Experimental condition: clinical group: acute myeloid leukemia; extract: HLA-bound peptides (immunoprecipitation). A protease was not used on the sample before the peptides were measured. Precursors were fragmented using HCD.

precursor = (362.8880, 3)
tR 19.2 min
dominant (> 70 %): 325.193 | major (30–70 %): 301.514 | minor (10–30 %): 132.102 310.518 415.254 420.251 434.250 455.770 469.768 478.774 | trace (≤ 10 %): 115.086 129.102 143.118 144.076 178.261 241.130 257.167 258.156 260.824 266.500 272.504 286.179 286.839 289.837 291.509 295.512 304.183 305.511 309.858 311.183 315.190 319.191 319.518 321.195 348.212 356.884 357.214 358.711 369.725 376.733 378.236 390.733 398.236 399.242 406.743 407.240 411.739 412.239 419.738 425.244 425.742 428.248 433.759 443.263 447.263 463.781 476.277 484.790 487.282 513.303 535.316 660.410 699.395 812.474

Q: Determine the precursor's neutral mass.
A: 1085.642 Da, which is the difference m/z − 1.00728 multiplied by 3.

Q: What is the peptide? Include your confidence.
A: TRLNRRSAL - very high

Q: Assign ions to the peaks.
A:
132.102 → y1+
241.130 → b2-NH3+
258.156 → b2+
321.195 → b5++
356.884 → precursor-H2O+++
357.214 → precursor-NH3+++
358.711 → y6++
390.733 → b6-NH3++
399.242 → b6++
406.743 → y7-NH3++
415.254 → y7++
433.759 → b7-H2O++
434.250 → b7-NH3++
469.768 → b8-NH3++
484.790 → y8-NH3++
699.395 → y6-NH3+
812.474 → y7-NH3+

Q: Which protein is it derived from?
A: WD repeat domain phosphoinositide-interacting protein 4 (WDR45, Q9Y484), residues 269 to 277.

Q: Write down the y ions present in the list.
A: y1, y6 and y7.

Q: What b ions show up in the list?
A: b2, b5 and b6.